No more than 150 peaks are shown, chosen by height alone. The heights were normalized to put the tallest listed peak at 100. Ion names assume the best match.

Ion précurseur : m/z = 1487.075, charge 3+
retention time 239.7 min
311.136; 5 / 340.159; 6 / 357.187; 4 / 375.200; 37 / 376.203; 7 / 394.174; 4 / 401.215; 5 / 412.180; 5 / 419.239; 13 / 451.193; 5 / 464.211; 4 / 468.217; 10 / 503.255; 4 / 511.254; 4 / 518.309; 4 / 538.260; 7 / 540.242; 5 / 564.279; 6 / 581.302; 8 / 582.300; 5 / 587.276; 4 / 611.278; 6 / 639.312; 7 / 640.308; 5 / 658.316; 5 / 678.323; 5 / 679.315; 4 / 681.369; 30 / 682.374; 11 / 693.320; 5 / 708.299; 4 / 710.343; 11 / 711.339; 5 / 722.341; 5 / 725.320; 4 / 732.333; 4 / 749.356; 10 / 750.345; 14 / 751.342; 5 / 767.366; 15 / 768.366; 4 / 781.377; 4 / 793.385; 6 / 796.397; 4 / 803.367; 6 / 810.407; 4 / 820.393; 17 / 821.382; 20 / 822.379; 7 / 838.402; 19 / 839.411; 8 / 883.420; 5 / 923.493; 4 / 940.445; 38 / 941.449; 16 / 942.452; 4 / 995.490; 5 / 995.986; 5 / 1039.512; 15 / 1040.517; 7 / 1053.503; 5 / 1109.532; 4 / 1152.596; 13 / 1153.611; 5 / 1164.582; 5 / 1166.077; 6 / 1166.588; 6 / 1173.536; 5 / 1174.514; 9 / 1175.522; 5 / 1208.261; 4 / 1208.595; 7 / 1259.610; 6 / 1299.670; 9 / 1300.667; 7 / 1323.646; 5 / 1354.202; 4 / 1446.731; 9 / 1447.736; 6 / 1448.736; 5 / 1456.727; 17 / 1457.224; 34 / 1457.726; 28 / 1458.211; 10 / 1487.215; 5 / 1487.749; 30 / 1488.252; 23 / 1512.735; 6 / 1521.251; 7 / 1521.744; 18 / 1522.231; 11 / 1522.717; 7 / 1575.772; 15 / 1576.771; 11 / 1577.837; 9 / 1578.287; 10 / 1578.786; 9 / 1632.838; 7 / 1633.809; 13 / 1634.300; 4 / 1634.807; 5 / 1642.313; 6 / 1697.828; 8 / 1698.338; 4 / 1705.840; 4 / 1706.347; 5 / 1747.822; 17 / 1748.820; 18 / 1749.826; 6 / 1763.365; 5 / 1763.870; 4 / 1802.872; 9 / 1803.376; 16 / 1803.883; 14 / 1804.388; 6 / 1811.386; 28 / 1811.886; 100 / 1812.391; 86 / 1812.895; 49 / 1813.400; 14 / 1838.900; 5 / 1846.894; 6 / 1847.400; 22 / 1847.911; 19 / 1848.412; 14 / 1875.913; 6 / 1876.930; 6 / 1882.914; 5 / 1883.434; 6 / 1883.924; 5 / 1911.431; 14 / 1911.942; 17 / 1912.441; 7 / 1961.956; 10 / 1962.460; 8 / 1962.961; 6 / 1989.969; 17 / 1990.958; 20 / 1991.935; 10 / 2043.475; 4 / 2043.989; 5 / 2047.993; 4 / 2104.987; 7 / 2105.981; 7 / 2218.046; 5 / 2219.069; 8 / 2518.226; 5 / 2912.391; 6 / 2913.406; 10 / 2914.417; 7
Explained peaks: y3+ = 419.239; y4+ = 518.309; y5+ = 681.369; y6+ = 796.397; y7+ = 883.420; y8+ = 940.445; y9+ = 1039.512; y10+ = 1152.596; y11+ = 1299.670; y12+ = 1446.731; y13++ = 781.377; y25++ = 1456.727; y26++ = 1521.251; y27++ = 1577.837; y29++ = 1705.840; y31++ = 1811.386; y32++ = 1846.894; b3+ = 375.200; b4+ = 538.260; b5+ = 639.312; b7+ = 767.366; b8+ = 838.402; y9-H2O++ = 511.254; y26-NH3++ = 1512.735; y28-H2O++ = 1632.838; y31-NH3++ = 1802.872; b3-H2O+ = 357.187; b6-H2O+ = 678.323; b6-NH3+ = 679.315; b7-H2O+ = 749.356; b7-NH3+ = 750.345; b8-H2O+ = 820.393; b8-NH3+ = 821.382; b16-H2O+ = 1697.828; a8+ = 810.407; internal PNQ = 340.159; internal PNQQ = 468.217; internal PNQQI = 581.302; internal PNQQIE = 710.343; b3+ M+1 = 376.203; internal PNQQI M+1 = 582.300; y5+ M+1 = 682.374; b7-NH3+ M+1 = 751.342; b7+ M+1 = 768.366; b8-NH3+ M+1 = 822.379; b8+ M+1 = 839.411; y8+ M+1 = 941.449; y8+ M+2 = 942.452; y9+ M+1 = 1040.517; y11+ M+1 = 1300.667; y12+ M+1 = 1447.736; y12+ M+2 = 1448.736; y25++ M+1 = 1457.224; y25++ M+2 = 1457.726; y26++ M+1 = 1521.744; y29++ M+1 = 1706.347; y31-NH3++ M+1 = 1803.376; y31-NH3++ M+2 = 1803.883; y31-NH3++ M+3 = 1804.388; y31++ M+1 = 1811.886; y31++ M+2 = 1812.391; y31++ M+3 = 1812.895; y32++ M+1 = 1847.400; y32++ M+2 = 1847.911; y32++ M+3 = 1848.412
Match: NIFYTGAAPNQQIEPAVDWLLENKGKDFFLVGSDYVFPR
Reliability: fairly confident, 90%
Formula: C209H304N50O59
Share of listed intensity explained: 60%
Bonds covered: 20 of 38
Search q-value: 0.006
Protein match: Urea ABC transporter substrate-binding protein (NIES30_07575, A0A1U7J7I1)
Precursor neutral mass: 4458.203 Da

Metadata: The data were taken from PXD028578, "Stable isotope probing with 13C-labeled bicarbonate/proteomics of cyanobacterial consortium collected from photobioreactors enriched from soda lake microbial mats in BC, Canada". In terms of species, the sample is from Phormidium sp. OSCR. Recorded for this sample: material: cell pellet; treatment: 13C-bicarbonate (2% 13C); setting: stirred photobioreactor, 16:8 h light:dark. enzyme=trypsin. Spectra from Q Exactive, fragmentation method HCD.